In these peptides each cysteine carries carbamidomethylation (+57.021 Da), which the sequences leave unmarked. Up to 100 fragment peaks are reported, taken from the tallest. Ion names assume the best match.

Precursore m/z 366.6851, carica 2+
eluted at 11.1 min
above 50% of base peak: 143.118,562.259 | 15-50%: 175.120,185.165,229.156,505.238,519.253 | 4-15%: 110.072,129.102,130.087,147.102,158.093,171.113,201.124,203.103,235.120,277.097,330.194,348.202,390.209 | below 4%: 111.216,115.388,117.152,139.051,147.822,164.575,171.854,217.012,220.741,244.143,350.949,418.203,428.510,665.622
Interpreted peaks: 175.120 -> y1, 418.203 -> y3, 505.238 -> y4, 562.259 -> y5, 171.113 -> b2, 158.093 -> y1-NH3, 143.118 -> a2
Interpretation: GLGSNER
Posterior probability: 0.95
Modified residues: none; Molecular formula: C28H49N11O12; Calculated mass: 731.3562 Da; Error: -0.8 ppm; Share of listed intensity explained: 54%; Cleavages seen: 4 of 6; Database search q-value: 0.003; Stretches of unproven order: G1-L2, N5-E6

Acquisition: The peptides result from digestion with trypsin. The peptides were measured on Q Exactive HF.